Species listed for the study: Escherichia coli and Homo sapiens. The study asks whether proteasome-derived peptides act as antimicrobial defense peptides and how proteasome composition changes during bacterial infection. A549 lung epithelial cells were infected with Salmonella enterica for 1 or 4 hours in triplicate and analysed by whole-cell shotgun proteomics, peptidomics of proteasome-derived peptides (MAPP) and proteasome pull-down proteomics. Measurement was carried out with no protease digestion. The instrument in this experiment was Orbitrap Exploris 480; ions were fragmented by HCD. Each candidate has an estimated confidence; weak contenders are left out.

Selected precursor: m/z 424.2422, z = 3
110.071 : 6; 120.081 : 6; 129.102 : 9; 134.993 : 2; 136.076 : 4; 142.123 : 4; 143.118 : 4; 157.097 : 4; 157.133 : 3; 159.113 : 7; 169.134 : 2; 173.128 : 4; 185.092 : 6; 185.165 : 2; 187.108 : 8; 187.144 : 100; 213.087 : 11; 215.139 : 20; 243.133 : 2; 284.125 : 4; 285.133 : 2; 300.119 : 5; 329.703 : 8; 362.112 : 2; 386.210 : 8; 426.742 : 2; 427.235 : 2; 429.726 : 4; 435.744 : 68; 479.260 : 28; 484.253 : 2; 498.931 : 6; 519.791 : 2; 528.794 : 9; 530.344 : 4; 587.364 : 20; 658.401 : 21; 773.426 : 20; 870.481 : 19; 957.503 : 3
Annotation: y5 = 530.344, y6 +G = 587.364, y7 +A = 658.401, y7 2+ = 329.703, y8 +D = 773.426, y9 +P = 870.481, y9 2+ = 435.744, y10 2+ +S = 479.260, y11 2+ +V = 528.794, b2 +TI = 215.139, y9-H2O 2+ = 426.742, y11-H2O 2+ = 519.791, a2 = 187.144, int SP-CO = 157.097, int VS-CO = 159.113, int SP = 185.092, int VS = 187.108, int PD = 213.087, int PDA = 284.125, int SPD = 300.119
ID: TIVSPDAGGAKRV
Assignment confidence: 99%
Modified residues: none | Calculated monoisotopic mass: 1269.7041 Da | Bond coverage: 7 of 12 | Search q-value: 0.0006